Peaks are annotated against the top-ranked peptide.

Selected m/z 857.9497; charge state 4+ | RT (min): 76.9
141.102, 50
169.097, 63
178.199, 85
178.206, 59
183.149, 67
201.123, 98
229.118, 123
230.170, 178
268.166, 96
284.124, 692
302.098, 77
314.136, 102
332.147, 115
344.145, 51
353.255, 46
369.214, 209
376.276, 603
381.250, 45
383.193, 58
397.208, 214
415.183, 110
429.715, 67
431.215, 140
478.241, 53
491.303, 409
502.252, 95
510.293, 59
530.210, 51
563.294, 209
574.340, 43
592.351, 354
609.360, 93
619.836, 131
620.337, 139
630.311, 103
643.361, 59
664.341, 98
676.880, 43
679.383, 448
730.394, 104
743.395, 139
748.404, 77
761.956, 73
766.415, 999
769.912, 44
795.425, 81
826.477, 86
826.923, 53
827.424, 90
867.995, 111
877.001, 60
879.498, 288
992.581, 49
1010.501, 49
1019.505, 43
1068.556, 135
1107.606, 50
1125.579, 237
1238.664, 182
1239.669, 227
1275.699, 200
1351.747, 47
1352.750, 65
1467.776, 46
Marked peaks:
PA-CO internal: 141.102
PA internal: 169.097
IS internal: 201.123
LD internal: 229.118
whole tag: 230.170
PLG internal: 268.166
PAD internal: 284.124
DAD internal: 302.098
b3-H2O: 314.136
b3: 332.147
DLD internal: 344.145
y1: 376.276
PLGI internal: 381.250
DPLG internal: 383.193
PADI internal: 397.208
LDAD internal: 415.183
b8++: 429.715
b4: 431.215
b9++: 478.241
y2: 491.303
b5: 502.252
PADII internal: 510.293
b11++: 563.294
y3-H2O: 574.340
y3: 592.351
PLGILD internal: 609.360
b12++: 619.836
b12++ isotope: 620.337
b6: 630.311
y4: 679.383
b7: 743.395
y5-H2O: 748.404
y5: 766.415
b16++: 826.923
b16++ isotope: 827.424
y6: 879.498
y7: 992.581
b20-NH3++: 1019.505
b10: 1068.556
y8: 1107.606
b11: 1125.579
b12: 1238.664
b12 isotope: 1239.669
y10: 1275.699
b13: 1351.747
b13 isotope: 1352.750
Top candidate: GHHVAQLDPLGILDADLDSSVPADIISSTDK[TMT6plex]
How sure: confident, 99%
Formula: C146[13C]4H243N38[15N]O52
Theoretical neutral mass: 3427.7674 Da
Share of listed intensity explained: 85%
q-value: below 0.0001
Source protein: 2-oxoglutarate dehydrogenase complex component E1 (Ogdh, Q60597)
Position in protein: 141-171
Measured neutral mass: 3427.770 Da

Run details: Source species: Mus musculus. Sample details: run type: fraction series; material: liver; genotype: Hlcs floxed; time: 24 h fasted; tmt mix: eGFP-injected control and iCre-injected Hlcs liver knockout; fraction: 14. Digestion enzyme: trypsin. Fragmentation: HCD; instrument: Orbitrap Fusion Lumos.